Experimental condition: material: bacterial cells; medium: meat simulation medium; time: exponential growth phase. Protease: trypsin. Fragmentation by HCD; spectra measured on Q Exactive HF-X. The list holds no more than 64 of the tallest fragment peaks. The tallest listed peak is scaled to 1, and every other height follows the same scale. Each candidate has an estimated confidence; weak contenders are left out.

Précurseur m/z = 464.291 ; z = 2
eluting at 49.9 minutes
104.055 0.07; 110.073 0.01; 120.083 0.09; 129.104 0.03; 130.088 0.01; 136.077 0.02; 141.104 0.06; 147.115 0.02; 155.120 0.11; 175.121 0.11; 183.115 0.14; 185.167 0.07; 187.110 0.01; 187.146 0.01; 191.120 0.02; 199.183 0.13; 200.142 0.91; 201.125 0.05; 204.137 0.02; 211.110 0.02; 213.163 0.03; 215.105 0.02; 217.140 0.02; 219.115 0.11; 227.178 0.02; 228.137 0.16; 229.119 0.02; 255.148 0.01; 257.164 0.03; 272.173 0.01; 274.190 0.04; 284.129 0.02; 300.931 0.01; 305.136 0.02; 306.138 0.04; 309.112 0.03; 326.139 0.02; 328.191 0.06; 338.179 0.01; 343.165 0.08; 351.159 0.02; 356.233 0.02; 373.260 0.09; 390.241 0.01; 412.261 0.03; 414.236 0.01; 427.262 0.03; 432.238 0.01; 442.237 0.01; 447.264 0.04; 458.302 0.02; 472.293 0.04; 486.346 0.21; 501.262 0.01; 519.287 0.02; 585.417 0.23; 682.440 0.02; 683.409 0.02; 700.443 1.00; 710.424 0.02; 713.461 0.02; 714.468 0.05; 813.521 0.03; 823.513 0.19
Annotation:
* 175.121 = y1
* 185.167 = int(VL-CO)
* 187.110 = int(DV-CO)
* 200.142 = a2
* 201.125 = int(ID-CO)
* 211.110 = b2-NH3
* 213.163 = int(VL)
* 215.105 = int(DV)
* 228.137 = b2
* 229.119 = int(ID)
* 257.164 = y2-NH3
* 274.190 = y2
* 326.139 = b3-NH3
* 328.191 = int(IDV)
* 343.165 = b3
* 356.233 = y3-NH3
* 373.260 = y3
* 427.262 = int(DVLV)
* 442.237 = b4
* 486.346 = y4
* 585.417 = y5
* 700.443 = y6
Candidates, best first:
#1 NIDVLVVR [firm, 99%]
Mods: none
Molecular formula: C41H74N12O12
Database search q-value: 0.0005
Termini: one end was not made by the enzyme